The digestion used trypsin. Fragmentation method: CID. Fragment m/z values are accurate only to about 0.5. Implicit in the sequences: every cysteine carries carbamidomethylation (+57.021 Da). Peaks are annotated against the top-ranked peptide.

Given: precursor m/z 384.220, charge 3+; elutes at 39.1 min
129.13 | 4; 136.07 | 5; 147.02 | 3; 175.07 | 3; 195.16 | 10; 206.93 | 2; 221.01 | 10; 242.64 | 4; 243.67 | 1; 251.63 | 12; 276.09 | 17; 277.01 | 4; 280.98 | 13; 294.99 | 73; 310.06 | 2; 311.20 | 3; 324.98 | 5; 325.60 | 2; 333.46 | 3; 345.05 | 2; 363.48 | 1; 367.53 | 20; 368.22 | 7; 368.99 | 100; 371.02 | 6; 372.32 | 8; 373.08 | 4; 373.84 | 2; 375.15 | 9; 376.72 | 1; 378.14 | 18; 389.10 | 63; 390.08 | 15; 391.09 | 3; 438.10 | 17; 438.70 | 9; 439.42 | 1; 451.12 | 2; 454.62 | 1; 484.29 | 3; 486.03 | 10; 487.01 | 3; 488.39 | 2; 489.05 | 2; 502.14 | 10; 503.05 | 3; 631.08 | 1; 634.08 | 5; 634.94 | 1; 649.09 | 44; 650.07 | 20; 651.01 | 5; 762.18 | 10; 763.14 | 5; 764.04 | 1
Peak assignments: {"y1 +R": 175.07, "y2 +T": 276.09, "y3 +L": 389.10, "y3^2+": 195.16, "y4 +L": 502.14, "y4^2+": 251.63, "b4": 486.03, "b5 +Y": 649.09, "b5^2+": 324.98, "b6 +L": 762.18, "b7^2+ +L": 438.10, "y3-H2O": 371.02, "y4-H2O^2+": 242.64, "precursor-H2O^3+": 378.14, "y3 iso1": 390.08, "b4 iso1": 487.01, "y4 iso1": 503.05, "b5 iso1": 650.07, "b6 iso1": 763.14}
Ranking:
1. KLDEYLLTR [firm]
Mods: none | Matched intensity: 47% | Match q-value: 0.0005 | Neutral mass: 1149.638 Da | Order taken from the database: K1-E4